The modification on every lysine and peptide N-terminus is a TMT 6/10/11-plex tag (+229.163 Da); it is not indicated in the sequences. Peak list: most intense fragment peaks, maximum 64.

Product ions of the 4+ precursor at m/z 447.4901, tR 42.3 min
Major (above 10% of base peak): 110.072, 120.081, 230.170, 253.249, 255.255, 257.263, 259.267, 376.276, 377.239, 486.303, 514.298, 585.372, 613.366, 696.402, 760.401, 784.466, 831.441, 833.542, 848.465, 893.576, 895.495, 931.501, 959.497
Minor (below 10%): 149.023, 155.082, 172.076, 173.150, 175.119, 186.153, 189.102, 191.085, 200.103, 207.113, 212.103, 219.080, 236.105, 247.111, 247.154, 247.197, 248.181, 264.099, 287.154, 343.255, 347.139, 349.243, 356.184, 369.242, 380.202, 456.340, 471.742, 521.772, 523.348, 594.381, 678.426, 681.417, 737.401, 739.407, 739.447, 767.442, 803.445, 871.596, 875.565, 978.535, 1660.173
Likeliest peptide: FHVM[Oxidation]AQM[Oxidation]SFAK [very high]
Modifications: oxidation on M4 and oxidation on M7 | Elemental formula: C75[13C]8H129N17[15N]2O20S2 | Cleavages seen: 9 of 10 | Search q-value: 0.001 | Taxon: Pisum sativum | Measured neutral mass: 1785.931 Da | Residues the ladder does not order: F9-A10
Identified fragments: 110.072 is Imm-H; 120.081 is Imm-F; 191.085 is int M[Oxidation]A-CO; 200.103 is int AQ; 219.080 is int M[Oxidation]A; 230.170 is intact tag; 247.111 is int VM[Oxidation]; 347.139 is int M[Oxidation]AQ; 349.243 is a_1; 376.276 is y_1; 377.239 is b_1; 471.742 is b_6-NH3++; 486.303 is a_2; 514.298 is b_2; 585.372 is a_3; 594.381 is y_3; 613.366 is b_3; 681.417 is y_4; 696.402 is b_4-CH4SO; 760.401 is b_4; 767.442 is b_5-CH4SO; 803.445 is a_5; 831.441 is b_5; 895.495 is b_6-CH4SO; 931.501 is a_6; 959.497 is b_6

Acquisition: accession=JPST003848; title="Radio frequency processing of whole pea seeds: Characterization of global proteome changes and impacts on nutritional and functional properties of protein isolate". The sample comes from Lathyrus oleraceus subsp. oleraceus. Cleaved with trypsin. Run on Q Exactive.